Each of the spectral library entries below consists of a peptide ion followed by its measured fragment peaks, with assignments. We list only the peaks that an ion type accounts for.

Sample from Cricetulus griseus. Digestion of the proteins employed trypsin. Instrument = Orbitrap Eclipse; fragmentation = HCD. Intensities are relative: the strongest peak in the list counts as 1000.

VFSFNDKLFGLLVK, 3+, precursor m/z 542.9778
- 207.1121	352 internal FS-CO
- 219.1489	959 a2
- 235.1082	201 internal FS
- 246.1811	219 y2
- 247.1441	230 b2
- 359.2687	125 y3
- 529.3720	154 y5
- 573.8493	158 y10^2
- 647.3834	125 y11^2
- 647.8828	151 y11^2 isotope
- 676.4363	287 y6
- 682.3906	70 y12-NH3^2
- 690.8964	1000 y12^2
- 755.4191	134 y13-H2O^2
- 764.4297	505 y13^2
- 789.5209	215 y7
- 917.6189	94 y8
- 1032.6484	144 y9
- 1146.6892	142 y10
Est. probability: 99%

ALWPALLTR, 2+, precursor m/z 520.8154
- 141.1022	33 internal PA-CO
- 157.1332	165 a2
- 159.0913	914 imm(W)
- 169.0970	35 internal PA
- 175.1178	56 y1
- 185.1274	64 b2
- 282.1828	26 internal PAL
- 335.7151	173 y6^2
- 371.2076	24 b3
- 389.2506	25 y3
- 420.2431	93 y7-NH3^2
- 428.7547	74 y7^2
- 502.3372	96 y4
- 573.3702	106 y5
- 670.4232	1000 y6
- 856.5063	123 y7
Est. probability: 99%